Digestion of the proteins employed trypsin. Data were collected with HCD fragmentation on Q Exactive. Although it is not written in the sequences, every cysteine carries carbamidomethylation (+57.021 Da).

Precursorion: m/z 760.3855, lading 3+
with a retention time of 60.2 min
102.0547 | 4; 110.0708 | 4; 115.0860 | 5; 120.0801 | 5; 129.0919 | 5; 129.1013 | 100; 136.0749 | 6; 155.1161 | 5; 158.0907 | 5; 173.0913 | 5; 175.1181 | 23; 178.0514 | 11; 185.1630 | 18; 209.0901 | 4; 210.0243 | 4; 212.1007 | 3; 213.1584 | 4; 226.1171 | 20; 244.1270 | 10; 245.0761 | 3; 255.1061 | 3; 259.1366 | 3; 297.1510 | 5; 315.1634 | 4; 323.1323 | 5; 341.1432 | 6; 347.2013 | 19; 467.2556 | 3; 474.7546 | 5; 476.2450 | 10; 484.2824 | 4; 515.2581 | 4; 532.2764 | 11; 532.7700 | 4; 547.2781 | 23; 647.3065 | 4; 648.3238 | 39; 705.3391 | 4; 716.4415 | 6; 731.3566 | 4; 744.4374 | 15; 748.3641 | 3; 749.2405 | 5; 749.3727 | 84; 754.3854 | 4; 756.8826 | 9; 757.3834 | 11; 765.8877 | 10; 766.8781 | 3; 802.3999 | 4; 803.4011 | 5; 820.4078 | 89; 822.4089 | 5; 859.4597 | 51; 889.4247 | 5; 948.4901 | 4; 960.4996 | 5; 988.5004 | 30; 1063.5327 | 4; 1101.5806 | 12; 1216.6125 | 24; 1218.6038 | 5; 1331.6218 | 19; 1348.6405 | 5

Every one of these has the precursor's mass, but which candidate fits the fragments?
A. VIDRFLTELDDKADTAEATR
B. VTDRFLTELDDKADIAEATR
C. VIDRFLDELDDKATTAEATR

C: VIDRFLDELDDKATTAEATR. Matched b and y ions: 8 for A, 4 for B and 18 for C.

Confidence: 99%
Ion assignments:
175.1181 → y1
347.2013 → y3
476.2450 → y4
547.2781 → y5
648.3238 → y6
749.3727 → y7
820.4078 → y8
474.7546 → y9^2
1063.5327 → y10
213.1584 → b2
484.2824 → b4
744.4374 → b6
859.4597 → b7
988.5004 → b8
1101.5806 → b9
1216.6125 → b10
1331.6218 → b11
765.8877 → b13^2
158.0907 → y1-NH3
259.1366 → y2-NH3
731.3566 → y7-H2O
802.3999 → y8-H2O
889.4247 → y16-H2O^2
467.2556 → b4-NH3
756.8826 → b13-H2O^2
757.3834 → b13-NH3^2
185.1630 → a2
716.4415 → a6
754.3854 → p-H2O^3
173.0913 → internal AT
244.1270 → internal DK
245.0761 → internal DE
315.1634 → internal DKA
102.0547 → Imm-E
120.0801 → Imm-F